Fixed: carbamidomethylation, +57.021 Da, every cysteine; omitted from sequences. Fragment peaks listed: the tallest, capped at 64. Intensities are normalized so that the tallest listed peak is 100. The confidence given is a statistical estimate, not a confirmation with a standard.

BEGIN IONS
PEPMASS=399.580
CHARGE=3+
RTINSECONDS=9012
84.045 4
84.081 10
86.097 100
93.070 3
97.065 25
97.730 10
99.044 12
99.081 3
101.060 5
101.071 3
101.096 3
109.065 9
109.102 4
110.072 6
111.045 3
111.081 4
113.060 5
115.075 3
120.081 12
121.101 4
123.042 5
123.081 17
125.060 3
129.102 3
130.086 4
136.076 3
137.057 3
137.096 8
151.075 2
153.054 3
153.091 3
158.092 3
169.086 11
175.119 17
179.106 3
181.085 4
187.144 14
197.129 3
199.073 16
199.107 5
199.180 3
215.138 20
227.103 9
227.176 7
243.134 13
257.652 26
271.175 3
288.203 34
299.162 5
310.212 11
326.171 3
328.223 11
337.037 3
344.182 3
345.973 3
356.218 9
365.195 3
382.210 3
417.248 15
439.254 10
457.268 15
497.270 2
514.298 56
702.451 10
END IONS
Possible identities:
1. TLLELIPELR (prob. 99%)
Formula: C55H97N13O16 | Matched intensity: 62% | Bonds covered: 7 of 9 | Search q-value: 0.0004 | Protein match: Leucine-rich PPR motif-containing protein, mitochondrial (Lrpprc, Q6PB66) | Location: 1304-1313 | Organism: Mus musculus | Precursor neutral mass: 1195.718 Da | Stretches of unproven order: T1-L2
Assignments: 86.097 immonium L/I, 514.298 y(4)+, 288.203 y(2)+, 257.652 y(4)++, 215.138 b(2)+, 175.119 y(1)+, 417.248 y(3)+, 457.268 b(4)+, 187.144 a(2)+, 243.134 int LE, 328.223 b(3)+, 310.212 b(3)-H2O+, 439.254 b(4)-H2O+, 227.103 int PE, 356.218 int LLE, 227.176 int LL, 199.107 int PE-CO, 84.045 immonium E-H2O, 199.180 int LL-CO, 158.092 y(1)-NH3+, 197.129 b(2)-H2O+, 271.175 y(2)-NH3+, 497.270 y(4)-NH3+

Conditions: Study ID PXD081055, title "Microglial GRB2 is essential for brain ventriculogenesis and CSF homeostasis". The sample was obtained from Mus musculus. Recorded for this sample: material: whole brain; genotype: wild type (Grb2 fl/fl control). Proteins were cut into peptides with trypsin. Instrument = Q Exactive Plus; fragmentation = HCD.